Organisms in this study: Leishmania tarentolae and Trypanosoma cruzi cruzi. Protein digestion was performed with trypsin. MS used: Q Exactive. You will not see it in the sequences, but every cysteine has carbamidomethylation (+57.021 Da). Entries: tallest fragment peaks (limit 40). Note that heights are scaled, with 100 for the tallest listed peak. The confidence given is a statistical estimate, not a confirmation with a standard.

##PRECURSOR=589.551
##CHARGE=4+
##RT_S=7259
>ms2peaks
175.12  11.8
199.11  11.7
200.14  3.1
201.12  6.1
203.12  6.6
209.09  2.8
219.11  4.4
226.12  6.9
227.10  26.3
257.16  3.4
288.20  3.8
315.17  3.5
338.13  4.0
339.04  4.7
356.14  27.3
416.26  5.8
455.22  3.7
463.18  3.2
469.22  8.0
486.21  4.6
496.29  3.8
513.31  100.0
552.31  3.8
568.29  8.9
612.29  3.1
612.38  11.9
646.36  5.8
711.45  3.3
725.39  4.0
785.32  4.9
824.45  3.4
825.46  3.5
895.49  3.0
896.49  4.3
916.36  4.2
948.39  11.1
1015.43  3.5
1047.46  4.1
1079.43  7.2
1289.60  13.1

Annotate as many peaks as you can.
y1 at 175.12, y2 at 288.20, y3 at 416.26, y4 at 513.31, y4 2+ at 257.16, y5 at 612.38, y6 at 711.45, b4 at 469.22, b5 at 568.29, b10 at 1289.60, y4-NH3 at 496.29, b3-H2O at 338.13, int(EP-CO) at 199.11, int(EP-H2O) at 209.09, int(PQ) at 226.12, int(EP) at 227.10, int(EPE) at 356.14, int(PEEV) at 455.22

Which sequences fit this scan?
#1 MSHLVKWDYEPEEVVPQLR (secure, 99%)
Likely also present: AKDIFAVPEFPNKAVLHNWR [z=4] - b2 at 200.14, b3 at 315.17, b6 at 646.36, y5 at 725.39, y6 at 824.45, y7 at 895.49